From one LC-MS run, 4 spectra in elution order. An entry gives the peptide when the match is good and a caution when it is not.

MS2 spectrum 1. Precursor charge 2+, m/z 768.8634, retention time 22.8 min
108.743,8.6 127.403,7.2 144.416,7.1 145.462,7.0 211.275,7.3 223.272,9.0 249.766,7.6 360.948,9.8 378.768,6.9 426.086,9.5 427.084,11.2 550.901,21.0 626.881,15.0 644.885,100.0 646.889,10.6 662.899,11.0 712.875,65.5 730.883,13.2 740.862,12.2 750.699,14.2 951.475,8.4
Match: unassigned

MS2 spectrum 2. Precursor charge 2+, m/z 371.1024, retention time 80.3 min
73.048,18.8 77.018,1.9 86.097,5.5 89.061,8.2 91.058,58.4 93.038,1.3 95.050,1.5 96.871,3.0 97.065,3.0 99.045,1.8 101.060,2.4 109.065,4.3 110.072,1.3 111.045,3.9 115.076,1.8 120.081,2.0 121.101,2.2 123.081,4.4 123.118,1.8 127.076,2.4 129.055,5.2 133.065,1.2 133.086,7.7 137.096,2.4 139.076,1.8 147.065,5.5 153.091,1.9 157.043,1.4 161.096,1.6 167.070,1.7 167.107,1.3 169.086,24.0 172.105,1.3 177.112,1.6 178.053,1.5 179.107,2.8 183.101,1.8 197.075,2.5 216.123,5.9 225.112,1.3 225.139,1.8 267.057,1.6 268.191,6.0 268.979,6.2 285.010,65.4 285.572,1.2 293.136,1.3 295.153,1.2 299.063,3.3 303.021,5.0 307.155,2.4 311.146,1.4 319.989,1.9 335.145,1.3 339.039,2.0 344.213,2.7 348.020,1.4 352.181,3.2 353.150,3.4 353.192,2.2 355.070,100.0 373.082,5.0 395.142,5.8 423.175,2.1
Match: no peptide assigned

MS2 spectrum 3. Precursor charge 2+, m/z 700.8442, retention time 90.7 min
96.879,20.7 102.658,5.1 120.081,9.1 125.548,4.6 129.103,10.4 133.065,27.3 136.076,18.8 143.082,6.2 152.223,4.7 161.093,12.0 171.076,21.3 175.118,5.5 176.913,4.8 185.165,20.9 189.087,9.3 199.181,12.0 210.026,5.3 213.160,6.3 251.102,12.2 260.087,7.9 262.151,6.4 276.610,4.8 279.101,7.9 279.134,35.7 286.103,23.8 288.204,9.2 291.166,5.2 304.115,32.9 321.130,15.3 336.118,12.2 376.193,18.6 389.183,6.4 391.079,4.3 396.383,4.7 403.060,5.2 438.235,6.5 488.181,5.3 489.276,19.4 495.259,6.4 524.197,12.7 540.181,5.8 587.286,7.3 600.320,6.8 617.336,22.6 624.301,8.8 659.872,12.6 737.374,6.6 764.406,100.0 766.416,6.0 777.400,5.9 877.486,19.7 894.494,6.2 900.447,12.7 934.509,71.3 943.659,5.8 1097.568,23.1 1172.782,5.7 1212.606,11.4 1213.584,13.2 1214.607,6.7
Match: GSDLQYLGEFSGK
Confidence in the match: probable
Chemical formula: C62H93N15O22
Calculated monoisotopic mass: 1399.6620 Da
Ion assignments:
120.08	immonium F
129.10	y1-H2O
136.08	immonium Y
260.09	b3
291.17	y3
438.24	y4
624.30	y6
900.45	y8

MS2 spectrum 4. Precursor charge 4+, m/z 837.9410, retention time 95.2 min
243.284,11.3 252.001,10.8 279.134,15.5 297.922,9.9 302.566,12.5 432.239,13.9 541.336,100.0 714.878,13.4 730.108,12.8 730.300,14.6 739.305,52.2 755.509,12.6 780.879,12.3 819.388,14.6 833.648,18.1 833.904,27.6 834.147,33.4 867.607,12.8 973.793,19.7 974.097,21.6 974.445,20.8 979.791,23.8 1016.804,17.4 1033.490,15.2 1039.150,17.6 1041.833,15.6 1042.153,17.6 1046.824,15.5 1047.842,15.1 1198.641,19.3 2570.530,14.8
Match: no confident match

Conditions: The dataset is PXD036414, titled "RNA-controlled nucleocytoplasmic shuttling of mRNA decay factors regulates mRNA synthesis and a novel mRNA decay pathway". The biological material was derived from Saccharomyces cerevisiae. Experimental condition: treatment: anti-FLAG pull-down (bait Xrn1-FLAG); extract: SDS-PAGE in-gel tryptic digest. The enzyme used for digestion was trypsin. Fragmentation was carried out by HCD, with Q Exactive as the instrument.